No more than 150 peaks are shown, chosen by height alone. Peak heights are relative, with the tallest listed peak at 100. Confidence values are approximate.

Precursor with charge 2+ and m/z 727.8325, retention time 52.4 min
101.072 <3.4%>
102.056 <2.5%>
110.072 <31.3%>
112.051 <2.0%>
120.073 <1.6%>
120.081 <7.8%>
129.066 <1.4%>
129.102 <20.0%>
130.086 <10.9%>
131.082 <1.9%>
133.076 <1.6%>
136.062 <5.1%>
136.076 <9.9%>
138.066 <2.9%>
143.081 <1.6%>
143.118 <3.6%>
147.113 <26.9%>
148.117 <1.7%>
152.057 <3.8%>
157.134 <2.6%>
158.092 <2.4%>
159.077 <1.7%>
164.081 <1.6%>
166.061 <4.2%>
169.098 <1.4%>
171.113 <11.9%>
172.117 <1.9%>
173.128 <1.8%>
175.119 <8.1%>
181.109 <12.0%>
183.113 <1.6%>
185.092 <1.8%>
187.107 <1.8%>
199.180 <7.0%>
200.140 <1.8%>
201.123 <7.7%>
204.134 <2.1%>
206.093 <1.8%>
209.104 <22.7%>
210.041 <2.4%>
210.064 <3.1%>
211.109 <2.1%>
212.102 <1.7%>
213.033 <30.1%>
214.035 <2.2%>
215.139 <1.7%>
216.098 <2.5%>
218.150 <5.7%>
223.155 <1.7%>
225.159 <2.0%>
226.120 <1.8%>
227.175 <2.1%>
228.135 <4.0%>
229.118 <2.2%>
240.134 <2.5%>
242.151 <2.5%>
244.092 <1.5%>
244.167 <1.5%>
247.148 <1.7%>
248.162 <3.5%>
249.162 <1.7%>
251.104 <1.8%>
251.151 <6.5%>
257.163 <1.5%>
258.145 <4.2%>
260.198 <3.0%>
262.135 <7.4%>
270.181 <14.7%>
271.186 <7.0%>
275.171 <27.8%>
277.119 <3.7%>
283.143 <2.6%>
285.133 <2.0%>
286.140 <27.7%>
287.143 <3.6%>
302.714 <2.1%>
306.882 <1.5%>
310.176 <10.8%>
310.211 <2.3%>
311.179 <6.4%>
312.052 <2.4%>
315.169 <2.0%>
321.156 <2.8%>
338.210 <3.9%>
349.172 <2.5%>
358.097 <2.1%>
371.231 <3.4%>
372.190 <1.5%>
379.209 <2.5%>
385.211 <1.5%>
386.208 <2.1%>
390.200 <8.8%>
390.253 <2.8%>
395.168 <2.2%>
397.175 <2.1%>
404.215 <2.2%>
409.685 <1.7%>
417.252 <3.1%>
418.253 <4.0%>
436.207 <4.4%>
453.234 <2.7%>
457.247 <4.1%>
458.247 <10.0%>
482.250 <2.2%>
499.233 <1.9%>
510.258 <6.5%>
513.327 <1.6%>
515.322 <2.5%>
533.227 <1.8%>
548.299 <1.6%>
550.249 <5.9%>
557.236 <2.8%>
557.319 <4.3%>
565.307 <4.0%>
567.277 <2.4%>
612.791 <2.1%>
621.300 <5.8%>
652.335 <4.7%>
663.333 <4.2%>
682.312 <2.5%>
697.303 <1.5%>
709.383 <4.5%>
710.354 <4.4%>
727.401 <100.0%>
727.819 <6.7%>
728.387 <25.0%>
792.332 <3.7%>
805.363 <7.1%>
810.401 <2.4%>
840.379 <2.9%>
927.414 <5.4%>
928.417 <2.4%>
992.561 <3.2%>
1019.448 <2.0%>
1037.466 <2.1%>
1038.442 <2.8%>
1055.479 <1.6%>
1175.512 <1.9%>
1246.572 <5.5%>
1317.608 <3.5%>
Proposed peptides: {"HAADSYFLNSSDK": "very strong"}
Modifications: none; Molecular formula: C63H91N17O23; Calculated mass: 1453.6474 Da; Precursor mass error: +2.1 ppm; Explained intensity: 24%; Protein match: Phytanoyl-CoA dioxygenase domain-containing protein 1 homolog (Y105C5B.9, Q9NAM7); Residues: 57-69; Precursor neutral mass: 1453.650 Da
What each peak is:
| m/z | ion |
|---|---|
| 147.113 | y1 |
| 349.172 | y3 |
| 436.207 | y4 |
| 550.249 | y5 |
| 663.333 | y6 |
| 810.401 | y7 |
| 1175.512 | y10 |
| 1246.572 | y11 |
| 1317.608 | y12 |
| 209.104 | b2 |
| 395.168 | b4 |
| 792.332 | b7 |
| 1019.448 | b9 |
| 129.102 | y1-H2O |
| 130.086 | y1-NH3 |
| 533.227 | y5-NH3 |
| 181.109 | a2 |
| 315.169 | internal LNS |
| 110.072 | H immonium |
| 120.081 | F immonium |
| 136.076 | Y immonium |
| 148.117 | y1 M+1 |
Probably co-isolated: IGDIQSSADYEQK (2+), giving b2 171.113, y2 275.171, b3 286.140, y3 404.215, y4 567.277, y7 840.379

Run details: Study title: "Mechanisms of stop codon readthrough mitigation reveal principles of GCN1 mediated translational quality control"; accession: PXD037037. Species in the dataset: Caenorhabditis elegans and Homo sapiens. The proteins underwent trypsin digestion. Fragmentation: HCD; instrument: Q Exactive HF.